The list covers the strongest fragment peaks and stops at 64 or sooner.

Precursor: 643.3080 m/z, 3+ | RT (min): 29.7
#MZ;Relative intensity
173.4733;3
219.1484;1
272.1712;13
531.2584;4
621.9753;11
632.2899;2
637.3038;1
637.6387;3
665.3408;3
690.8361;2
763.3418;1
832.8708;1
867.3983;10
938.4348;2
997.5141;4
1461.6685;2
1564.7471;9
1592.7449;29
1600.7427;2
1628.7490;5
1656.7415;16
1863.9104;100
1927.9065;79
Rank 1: FVRFDSDAASQRM(ox)EPR, probable
Modified residues: oxidation on M13
Elemental formula: C81H126N26O27S
Precursor mass error: +0.8 ppm
Protein: HLA class I histocompatibility antigen, A alpha chain (HLA-A, P04439)
Position in protein: 57-72
Measured neutral mass: 1926.902 Da
Residues the ladder does not order: F1-R3, F4-D5, S6-D7, A9-R12, M13-E14, P15-R16
Assignments: 219.1484 is a2, 272.1712 is y2, 531.2584 is y9++, 621.9753 is precursor-CH4SO+++, 632.2899 is y11++, 637.3038 is precursor-H2O+++, 637.6387 is precursor-H2O+++ isotope, 665.3408 is b5, 690.8361 is b12++, 763.3418 is y13++, 832.8708 is y14-NH3++, 867.3983 is b7, 938.4348 is b8, 997.5141 is y9-CH4SO, 1461.6685 is y13-CH4SO, 1592.7449 is b14-CH4SO, 1628.7490 is a14, 1656.7415 is b14, 1927.9065 is precursor

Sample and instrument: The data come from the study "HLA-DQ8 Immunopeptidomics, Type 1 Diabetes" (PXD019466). Organism(s): Homo sapiens. Peptides presented by HLA-DQ8 were immunopurified from one EBV-transformed B lymphoblastoid cell line to identify linear, spliced and modified peptides. The design is a single sample split into HPLC fractions, with no comparison between conditions. Recorded for this sample: material: B lymphoblastoid cells (EBV-transformed), HLA-DQ8 immunopurified peptides; extract: anti-HLA-DQ immunoaffinity, acid elution. Note that the peptides were measured with no protease digestion. Analysis was carried out on Orbitrap Fusion.